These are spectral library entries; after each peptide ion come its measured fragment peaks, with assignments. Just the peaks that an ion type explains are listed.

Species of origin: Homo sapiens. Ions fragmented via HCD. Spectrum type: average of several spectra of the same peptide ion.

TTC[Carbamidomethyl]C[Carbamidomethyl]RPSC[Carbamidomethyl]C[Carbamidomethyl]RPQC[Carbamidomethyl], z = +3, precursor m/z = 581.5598
101.071 ... 11 imm Q
112.087 ... 24 imm R-NH3
133.043 ... 193 imm C(cam)
175.107 ... 290 a2+
179.048 ... 88 y1+
185.092 ... 46 b2-H2O+
203.102 ... 142 b2+
226.118 ... 32 internal PQ
262.086 ... 20 internal TC[Carbamidomethyl]
317.139 ... 12 internal C[Carbamidomethyl]R
321.068 ... 18 internal C[Carbamidomethyl]C[Carbamidomethyl]
345.123 ... 13 b3-H2O+
404.160 ... 66 y3+
477.169 ... 44 internal C[Carbamidomethyl]C[Carbamidomethyl]R
514.195 ... 24 y11+++
532.707 ... 40 y8++
560.258 ... 13 y4+
610.758 ... 75 y9++
661.256 ... 14 b5-H2O+
681.768 ... 42 y10-H2O++
682.264 ... 67 y10-NH3++
690.773 ... 392 y10++
720.291 ... 37 y5+
762.277 ... 71 y11-NH3++
770.789 ... 1000 y11++
812.307 ... 26 y12-H2O++
812.807 ... 43 y12-H2O++ isotope
821.312 ... 254 y12++
880.322 ... 15 y6+
1064.406 ... 107 y8+
Reliability: 99%

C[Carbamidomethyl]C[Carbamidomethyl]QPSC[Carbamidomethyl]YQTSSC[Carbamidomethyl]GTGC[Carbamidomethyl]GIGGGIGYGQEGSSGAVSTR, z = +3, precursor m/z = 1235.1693
101.071 ... 154 imm Q
133.042 ... 864 a1+
136.075 ... 172 imm Y
157.097 ... 44 internal PS-CO
175.118 ... 492 y1+
185.092 ... 131 internal PS
198.087 ... 46 internal GTG-H2O
216.098 ... 47 internal GTG
248.070 ... 157 internal SC[Carbamidomethyl]
275.081 ... 62 internal GC[Carbamidomethyl]G
276.167 ... 96 y2+
289.097 ... 325 internal C[Carbamidomethyl]Q
321.069 ... 379 b2+
327.112 ... 205 internal PSC[Carbamidomethyl]-H2O
345.123 ... 242 internal PSC[Carbamidomethyl]
363.199 ... 1000 y3+
449.128 ... 518 b3+
462.268 ... 304 y4+
473.184 ... 50 internal C[Carbamidomethyl]QPS
533.304 ... 122 y5+
546.180 ... 123 b4+
590.327 ... 293 y6+
633.213 ... 245 b5+
677.360 ... 334 y7+
764.391 ... 134 y8+
821.411 ... 888 y9+
932.445 ... 61 y10-H2O+
950.455 ... 639 y10+
1078.514 ... 84 y11+
1135.534 ... 952 y12+
1298.598 ... 227 y13+
1355.619 ... 811 y14+
1639.767 ... 339 y18+
Reliability: 99%

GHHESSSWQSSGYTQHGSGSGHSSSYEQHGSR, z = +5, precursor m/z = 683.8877
267.108 ... 128 internal HE
314.136 ... 339 b3-H2O+
319.174 ... 340 y3+
332.148 ... 207 b3+
445.680 ... 181 b8-H2O++
454.686 ... 369 b8++
456.232 ... 489 y4+
461.188 ... 187 b4+
518.716 ... 173 b9++
519.211 ... 145 b9++ isotope
548.221 ... 105 b5+
569.248 ... 96 y10++
584.289 ... 274 y5+
586.250 ... 88 y17+++
617.246 ... 95 b6-H2O+
635.255 ... 120 b6+
666.287 ... 370 y12++
704.274 ... 857 b7-H2O+
713.327 ... 167 y6+
722.284 ... 449 b7+
735.980 ... 232 y21+++
736.314 ... 473 y21+++ isotope
764.993 ... 445 y22+++
794.001 ... 908 y23+++
810.343 ... 1000 y16++
870.368 ... 102 y17-NH3++
876.384 ... 111 y7+
878.870 ... 715 y17++
890.354 ... 106 b8-H2O+
908.365 ... 264 b8+
934.390 ... 182 y18-NH3++
963.420 ... 333 y8+
993.419 ... 161 y19++
1050.458 ... 626 y9+
1137.490 ... 915 y10+
Reliability: 99%